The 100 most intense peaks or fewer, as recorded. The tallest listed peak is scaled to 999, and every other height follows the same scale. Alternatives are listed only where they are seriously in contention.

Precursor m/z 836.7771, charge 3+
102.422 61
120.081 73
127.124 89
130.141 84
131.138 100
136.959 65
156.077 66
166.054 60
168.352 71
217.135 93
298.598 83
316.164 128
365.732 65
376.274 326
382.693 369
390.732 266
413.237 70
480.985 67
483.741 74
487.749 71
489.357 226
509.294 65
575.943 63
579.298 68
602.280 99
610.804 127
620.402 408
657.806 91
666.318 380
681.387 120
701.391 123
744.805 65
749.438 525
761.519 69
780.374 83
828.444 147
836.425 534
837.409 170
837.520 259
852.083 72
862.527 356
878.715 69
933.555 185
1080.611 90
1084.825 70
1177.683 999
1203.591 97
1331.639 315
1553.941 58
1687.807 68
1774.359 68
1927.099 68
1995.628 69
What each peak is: y(1) (376.274) | y(2) (489.357) | y(3) (620.402) | y(4) (749.438) | y(5) (862.527) | y(6) (933.555) | y(7) (1080.611) | y(8) (1177.683) | b(3) (509.294) | b(5) (681.387) | b(6) (828.444) | b(9) (1203.591) | b(9) 2+ (602.280) | b(10) (1331.639) | b(10) 2+ (666.318) | y(10)-H2O 2+ (701.391) | b(10)-NH3 2+ (657.806) | internal PFA (316.164) | immonium F (120.081) | reporter (127.124) | reporter (130.141) | reporter (131.138)
Peptide: [+229.1629]-HAAATFC[+71.0371]SNQPFALEMIK[+229.1629], 0.99
Mods: a TMT 6/10/11-plex tag on the N-terminus, propionamide on C7 and a TMT 6/10/11-plex tag on K18; Molecular formula: C107[13C]8H180N26[15N]2O30S2; Monoisotopic mass: 2507.3071 Da; Precursor mass error: +1.0 ppm; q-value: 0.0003; Protein match: Rho guanine nucleotide exchange factor 12 (Arhgef12, Q8R4H2); Taxon: Mus musculus; Measured neutral mass: 2507.309 Da; Order not fixed by the main ion series: H1-A3, A4-T5, C7-N9

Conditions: Source organism: Mus musculus. Sample details: material: brain myelin; mixed conditions: wild type and FA2H knockout at 6, 13 and 17 months. Cleavage enzyme: trypsin. Run on LTQ Orbitrap Velos. Fragment m/z values are singly charged equivalents where a charge could be assigned, and as recorded otherwise.